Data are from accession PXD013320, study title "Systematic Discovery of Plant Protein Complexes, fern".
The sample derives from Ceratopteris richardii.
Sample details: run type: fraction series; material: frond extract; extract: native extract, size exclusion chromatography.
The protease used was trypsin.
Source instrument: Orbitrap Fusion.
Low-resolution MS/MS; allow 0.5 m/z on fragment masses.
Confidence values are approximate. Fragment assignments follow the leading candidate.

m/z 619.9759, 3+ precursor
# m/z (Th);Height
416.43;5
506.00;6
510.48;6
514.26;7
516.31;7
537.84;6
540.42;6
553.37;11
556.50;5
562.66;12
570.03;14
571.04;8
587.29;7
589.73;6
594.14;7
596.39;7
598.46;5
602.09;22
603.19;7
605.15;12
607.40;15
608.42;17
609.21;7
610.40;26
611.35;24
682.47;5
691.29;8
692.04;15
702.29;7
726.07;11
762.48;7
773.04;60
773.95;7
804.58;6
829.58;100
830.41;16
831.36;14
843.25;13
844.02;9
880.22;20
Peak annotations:
* 514.26 = b9^2
* 562.66 = b10^2
* 570.03 = y10^2
* 605.15 = b5
* 691.29 = y12^2
* 773.04 = y13^2
* 829.58 = y14^2
* 880.22 = y15^2
Sequences that fit: {"VTLYQDAHVPNDFNPK": 0.99}
Modifications: none | Monoisotopic mass: 1856.9057 Da | Cleavages seen: 8 of 15 | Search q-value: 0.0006 | From protein: Phospholipase D (KP509_08G072300, A0A8T2UDP2) | Location: 184-199 | Neutral mass: 1856.906 Da | Stretches of unproven order: A7-V9, N11-K16